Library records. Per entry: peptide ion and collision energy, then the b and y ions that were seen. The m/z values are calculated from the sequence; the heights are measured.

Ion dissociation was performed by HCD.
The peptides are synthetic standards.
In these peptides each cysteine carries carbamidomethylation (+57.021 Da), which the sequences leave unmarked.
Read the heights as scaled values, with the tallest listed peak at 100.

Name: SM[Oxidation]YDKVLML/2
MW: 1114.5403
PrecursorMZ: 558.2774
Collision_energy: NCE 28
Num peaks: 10
132.102 55 y1
235.075 45 b2
263.142 64 y2
398.138 6 b3
641.260 6 b5
718.417 10 y6
740.328 31 b6
853.412 100 b7
881.480 42 y7
984.453 36 b8

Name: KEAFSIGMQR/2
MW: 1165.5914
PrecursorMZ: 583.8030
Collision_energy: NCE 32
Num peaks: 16
175.119 11 y1
258.145 10 b2
303.178 3 y2
329.182 9 b3
434.218 3 y3
476.250 5 b4
491.239 29 y4
563.282 3 b5
604.324 18 y5
676.366 4 b6
691.356 50 y6
838.424 41 y7
864.428 1 b8
909.461 100 y8
992.487 2 b9
1038.504 75 y9

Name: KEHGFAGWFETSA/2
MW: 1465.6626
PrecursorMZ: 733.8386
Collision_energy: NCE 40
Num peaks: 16
177.087 100 y2
258.145 23 b2
278.135 16 y3
364.180 2 b7(2+)
395.204 20 b3
452.225 11 b4
457.219 23 b8(2+)
530.754 11 b9(2+)
595.275 2 b10(2+)
599.294 14 b5
670.331 16 b6
727.352 37 b7
913.432 55 b8
1015.452 5 y9
1060.500 17 b9
1189.542 7 b10

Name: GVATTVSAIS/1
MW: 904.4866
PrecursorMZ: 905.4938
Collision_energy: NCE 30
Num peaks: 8
157.097 38 b2
219.134 23 y2
228.134 85 b3
329.182 90 b4
430.230 100 b5
529.298 74 b6
616.330 36 b7
687.367 49 b8

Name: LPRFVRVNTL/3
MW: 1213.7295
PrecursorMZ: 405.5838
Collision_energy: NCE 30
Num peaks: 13
132.102 23 y1
233.150 6 y2
367.245 1 b3
385.245 17 b6(2+)
434.779 6 b7(2+)
491.801 83 b8(2+)
502.804 2 y8(2+)
514.314 1 b4
542.325 52 b9(2+)
551.330 100 y9(2+)
613.382 2 b5
701.430 1 y6
848.499 2 y7

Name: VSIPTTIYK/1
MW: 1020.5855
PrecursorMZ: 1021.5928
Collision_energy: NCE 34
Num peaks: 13
147.113 5 y1
187.108 3 b2
300.192 2 b3
310.176 22 y2
397.245 2 b4
423.260 13 y3
524.308 19 y4
599.340 8 b6
625.356 3 y5
712.424 2 b7
722.408 100 y6
835.492 8 y7
922.524 3 y8

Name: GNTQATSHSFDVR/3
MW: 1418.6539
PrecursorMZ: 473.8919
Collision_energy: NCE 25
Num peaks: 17
172.072 27 b2
175.119 2 y1
273.119 15 b3
274.187 91 y2
380.690 8 y6(2+)
389.214 3 y3
424.206 16 y7(2+)
474.730 30 y8(2+)
510.249 100 y9(2+)
536.283 5 y4
574.278 37 y10(2+)
623.315 20 y5
624.802 72 y11(2+)
760.374 4 y6
847.406 4 y7
948.453 4 y8
1019.490 5 y9

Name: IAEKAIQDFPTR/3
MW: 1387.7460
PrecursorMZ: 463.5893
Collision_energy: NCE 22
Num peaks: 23
175.119 1 y1
185.128 14 b2
187.113 5 y3(2+)
260.648 2 y4(2+)
276.167 1 y2
373.219 37 y3
377.727 5 b7(2+)
382.190 2 y6(2+)
435.240 9 b8(2+)
442.266 1 b4
508.774 2 b9(2+)
513.303 3 b5
520.288 12 y4
538.298 7 y9(2+)
602.820 48 y10(2+)
626.387 4 b6
635.315 19 y5
638.338 100 y11(2+)
754.446 1 b7
763.373 5 y6
869.473 10 b8
876.457 2 y7
947.495 3 y8

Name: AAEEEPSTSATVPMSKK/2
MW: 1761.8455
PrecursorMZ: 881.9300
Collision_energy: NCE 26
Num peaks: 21
143.081 8 b2
272.124 8 b3
362.240 3 y3
401.167 20 b4
530.209 39 b5
590.333 95 y5
617.329 39 y12(2+)
681.850 12 y13(2+)
689.401 4 y6
746.372 14 y14(2+)
790.449 4 y7
810.893 18 y15(2+)
861.486 5 y8
902.374 3 b9
948.518 12 y9
973.411 3 b10
1049.566 5 y10
1136.598 5 y11
1173.527 13 b12
1233.651 100 y12
1362.693 8 y13

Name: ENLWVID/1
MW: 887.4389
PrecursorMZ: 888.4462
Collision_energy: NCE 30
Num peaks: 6
244.093 62 b2
247.129 6 y2
357.177 100 b3
543.256 47 b4
642.325 31 b5
755.409 4 b6